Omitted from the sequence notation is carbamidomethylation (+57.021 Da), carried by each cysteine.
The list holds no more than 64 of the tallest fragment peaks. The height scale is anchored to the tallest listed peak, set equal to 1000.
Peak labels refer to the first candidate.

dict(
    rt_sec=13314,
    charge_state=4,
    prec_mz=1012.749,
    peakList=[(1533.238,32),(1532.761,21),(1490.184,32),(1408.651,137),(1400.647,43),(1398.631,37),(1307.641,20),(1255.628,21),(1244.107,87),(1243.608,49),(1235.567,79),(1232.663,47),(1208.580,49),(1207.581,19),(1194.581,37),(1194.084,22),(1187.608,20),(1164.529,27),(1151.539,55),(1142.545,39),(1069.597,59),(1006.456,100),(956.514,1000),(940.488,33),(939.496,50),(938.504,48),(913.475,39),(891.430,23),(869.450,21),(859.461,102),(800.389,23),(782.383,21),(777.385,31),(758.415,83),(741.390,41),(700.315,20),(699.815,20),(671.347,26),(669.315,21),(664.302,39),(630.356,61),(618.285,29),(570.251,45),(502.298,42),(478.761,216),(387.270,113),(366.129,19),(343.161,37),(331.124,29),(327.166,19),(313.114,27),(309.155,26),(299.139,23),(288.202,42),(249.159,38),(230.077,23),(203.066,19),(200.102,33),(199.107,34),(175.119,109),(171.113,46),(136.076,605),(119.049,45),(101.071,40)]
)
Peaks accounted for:
m/z 175.119: y1 +R
m/z 288.202: y2 +L
m/z 387.270: y3 +V
m/z 502.298: y4 +D
m/z 630.356: y5 +Q
m/z 758.415: y6 +Q
m/z 859.461: y7 +T
m/z 956.514: y8 +P
m/z 478.761: y8^2
m/z 1069.597: y9 +I
m/z 1232.663: y10 +Y
m/z 1187.608: y20^2
m/z 664.302: b5
m/z 777.385: b6 +L
m/z 891.430: b7 +N
m/z 1006.456: b8 +D
m/z 1164.529: b10 +SA
m/z 1235.567: b11 +A
m/z 618.285: b11^2
m/z 1398.631: b12 +Y
m/z 699.815: b12^2
m/z 1151.539: b19^2
m/z 1243.608: b21^2 +IA
m/z 1408.651: b24^2 +QSD
m/z 1490.184: b25^2 +Y
m/z 741.390: y6-NH3
m/z 938.504: y8-H2O
m/z 939.496: y8-NH3
m/z 171.113: internal PT-CO
m/z 199.107: internal PT
m/z 200.102: internal AQ
m/z 203.066: internal DS
m/z 230.077: internal ND
m/z 309.155: internal PTQ-H2O
m/z 313.114: internal QSD-H2O
m/z 327.166: internal PTQ
m/z 331.124: internal QSD
m/z 343.161: internal LND
m/z 366.129: internal SDY
m/z 570.251: internal PTQQD
m/z 669.315: internal PTQQDV
m/z 101.071: imm(Q)
m/z 136.076: imm(Y)
m/z 700.315: b12^2+i
m/z 1244.107: b21^2+i
Candidates, best first:
* SREYQLNDSAAYYLNDLERIAQSDYIPTQQDVLR, near certain, 99%
Modified residues: none | Explained intensity: 87% | Backbone bonds with an ion: 20 of 33 | Source protein: Guanine nucleotide-binding protein G(i) subunit alpha-2 (GNAI2, P04899) | Protein's organism: Homo sapiens

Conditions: The sample analysed here came from Homo sapiens. The sample: material: peripheral blood mononuclear cells; treatment: inflammatory stimulation; extract: nuclear proteins; method: Q Exactive LC-MS/MS. The digesting enzyme was trypsin. Spectra were acquired by HCD fragmentation.